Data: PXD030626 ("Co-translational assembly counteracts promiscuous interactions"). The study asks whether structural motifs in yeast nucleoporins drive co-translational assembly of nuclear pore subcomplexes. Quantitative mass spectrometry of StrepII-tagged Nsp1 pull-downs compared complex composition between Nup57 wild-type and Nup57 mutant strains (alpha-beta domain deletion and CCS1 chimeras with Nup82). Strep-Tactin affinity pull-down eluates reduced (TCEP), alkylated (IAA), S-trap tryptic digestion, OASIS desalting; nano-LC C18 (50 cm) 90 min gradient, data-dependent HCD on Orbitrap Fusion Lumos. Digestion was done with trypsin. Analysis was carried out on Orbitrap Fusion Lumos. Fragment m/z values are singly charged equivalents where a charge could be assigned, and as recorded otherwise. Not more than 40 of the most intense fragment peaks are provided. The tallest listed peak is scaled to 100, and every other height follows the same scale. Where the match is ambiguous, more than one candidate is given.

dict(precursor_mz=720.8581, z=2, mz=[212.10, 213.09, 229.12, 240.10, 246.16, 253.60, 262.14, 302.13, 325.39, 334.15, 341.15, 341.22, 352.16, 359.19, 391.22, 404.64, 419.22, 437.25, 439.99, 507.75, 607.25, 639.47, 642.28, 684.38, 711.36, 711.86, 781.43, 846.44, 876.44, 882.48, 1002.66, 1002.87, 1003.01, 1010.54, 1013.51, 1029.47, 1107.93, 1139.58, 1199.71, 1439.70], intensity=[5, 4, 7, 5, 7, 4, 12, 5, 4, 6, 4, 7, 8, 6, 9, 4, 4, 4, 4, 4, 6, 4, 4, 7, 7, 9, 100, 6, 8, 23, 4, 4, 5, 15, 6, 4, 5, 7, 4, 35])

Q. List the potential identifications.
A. SDVEQTPPNQVAR (prob. 99%)

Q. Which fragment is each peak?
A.
246.16: y2
684.38: y6
781.43: y7
391.22: y7++
882.48: y8
1010.54: y9
1139.58: y10
302.13: b3
642.28: b6-H2O
711.86: parent-H2O++
212.10: internal PN
229.12: internal VE

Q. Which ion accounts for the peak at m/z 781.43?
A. That peak, m/z 781.43, is y7: the last 7 residues (PPNQVAR), charge 1+.

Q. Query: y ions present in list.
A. y2, y6, y7, y8, y9 and y10.

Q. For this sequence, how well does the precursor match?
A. theoretical_mz=720.8575; error=+0.8 ppm.

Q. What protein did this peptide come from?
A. Phosphopantothenoylcysteine decarboxylase subunit VHS3 (VHS3, Q08438), residues 103 to 115.